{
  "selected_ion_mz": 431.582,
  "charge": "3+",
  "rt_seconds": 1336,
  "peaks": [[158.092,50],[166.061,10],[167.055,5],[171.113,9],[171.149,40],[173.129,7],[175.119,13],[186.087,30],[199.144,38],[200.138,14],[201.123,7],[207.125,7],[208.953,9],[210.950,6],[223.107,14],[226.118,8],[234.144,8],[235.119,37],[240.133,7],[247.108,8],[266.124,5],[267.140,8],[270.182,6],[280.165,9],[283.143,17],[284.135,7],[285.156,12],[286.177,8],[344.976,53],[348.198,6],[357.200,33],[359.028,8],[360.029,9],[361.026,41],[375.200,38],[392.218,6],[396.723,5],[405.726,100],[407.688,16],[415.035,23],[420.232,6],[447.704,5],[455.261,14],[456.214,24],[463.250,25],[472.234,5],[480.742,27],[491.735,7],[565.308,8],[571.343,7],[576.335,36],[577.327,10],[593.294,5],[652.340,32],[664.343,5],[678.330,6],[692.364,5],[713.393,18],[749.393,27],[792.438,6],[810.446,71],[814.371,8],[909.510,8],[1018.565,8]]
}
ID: NAVVVPHIASASK
Posterior probability: 99%
PTMs: none | Monoisotopic mass: 1291.7248 Da | Explained intensity: 40% | Observed mass: 1291.724 Da
Fragment assignments:
158.092,a2
186.087,b2
234.144,y2
270.182,int(AVV)
285.156,b3
348.198,y7-H2O++
357.200,y7++
392.218,y4
396.723,y8-H2O++
405.726,y8++
455.261,y9++
463.250,y5
565.308,b12-NH3++
576.335,y6
713.393,y7
792.438,y8-H2O
810.446,y8
909.510,y9

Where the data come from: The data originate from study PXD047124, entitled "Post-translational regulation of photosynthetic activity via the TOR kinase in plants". Sample organism: Nicotiana benthamiana. The study asks how TOR kinase regulates the chloroplast ppGpp synthase RSH3. Proteomic runs in Nicotiana benthamiana leaves test proximity labelling of proteins by TurboID-LST8 against a TurboID-YFP control (with or without co-expressed RSH3-GFP, 30 min or 2 h biotin). They also map phosphosites on immunoprecipitated RSH3 N-terminal region-GFP after TOR inhibition with AZD-8055 or a mock control. Recorded for this sample: material: leaf; treatment: biotin labelling; time: 30 min; extract: streptavidin enrichment of biotinylated proteins. The digest was prepared with trypsin. The instrument in this experiment was Q Exactive; ions were fragmented by HCD.